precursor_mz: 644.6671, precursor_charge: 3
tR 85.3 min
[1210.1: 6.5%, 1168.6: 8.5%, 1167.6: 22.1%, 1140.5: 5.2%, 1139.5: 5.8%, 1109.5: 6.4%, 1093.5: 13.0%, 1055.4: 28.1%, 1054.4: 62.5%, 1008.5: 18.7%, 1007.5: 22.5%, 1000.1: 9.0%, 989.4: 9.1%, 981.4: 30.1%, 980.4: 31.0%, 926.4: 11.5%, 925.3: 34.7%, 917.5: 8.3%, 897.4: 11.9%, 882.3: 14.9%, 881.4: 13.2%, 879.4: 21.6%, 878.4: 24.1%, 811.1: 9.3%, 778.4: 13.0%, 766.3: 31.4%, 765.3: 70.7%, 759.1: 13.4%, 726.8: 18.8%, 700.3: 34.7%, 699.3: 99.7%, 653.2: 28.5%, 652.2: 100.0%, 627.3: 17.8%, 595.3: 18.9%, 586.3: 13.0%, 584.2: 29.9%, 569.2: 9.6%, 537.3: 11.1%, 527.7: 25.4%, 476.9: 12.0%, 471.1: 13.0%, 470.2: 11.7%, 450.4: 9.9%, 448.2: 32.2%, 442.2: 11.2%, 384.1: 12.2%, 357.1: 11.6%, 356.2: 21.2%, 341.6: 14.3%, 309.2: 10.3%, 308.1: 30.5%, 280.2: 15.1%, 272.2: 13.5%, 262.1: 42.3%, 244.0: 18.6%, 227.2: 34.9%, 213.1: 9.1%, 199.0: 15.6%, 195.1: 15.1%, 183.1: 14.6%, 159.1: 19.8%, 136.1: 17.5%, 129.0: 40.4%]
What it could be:
  IRSLNDPEELLGFWDK (99%)
Elemental formula: C88H134N22O27
Precursor mass error: +0.3 ppm
Precursor neutral mass: 1930.979 Da
Ion assignments: y2 +DK = 262.1, y3 +W = 448.2, y4 +F = 595.3, y5 +G = 652.2, y6 +L = 765.3, y7 +L = 878.4, y8 +E = 1007.5, y9^2+ +E = 569.2, b2^2+ +IR = 136.1, b4 +SL = 470.2, b6 +ND = 699.3, b8 +PE = 925.3, b9 +E = 1054.4, b9^2+ = 527.7, b10 +L = 1167.6, y1-18 = 129.0, y8-18 = 989.4, b7-18 = 778.4, a10 = 1139.5, b10^2+ or b5 = 584.2, immonium W = 159.1, y5 isotope = 653.2, b6 isotope = 700.3, y6 isotope = 766.3, b8 isotope = 926.4, b9 isotope = 1055.4, b10 isotope = 1168.6

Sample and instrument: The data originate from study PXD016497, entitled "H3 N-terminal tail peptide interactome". Organism: Xenopus laevis. Sample conditions: material: egg extract; extract: biotinylated H3.3 N-terminal tail peptide pull-down, streptavidin beads. The proteins had been digested by trypsin. Instrument: Orbitrap Fusion, HCD. Low-resolution MS/MS; allow 0.5 m/z on fragment masses.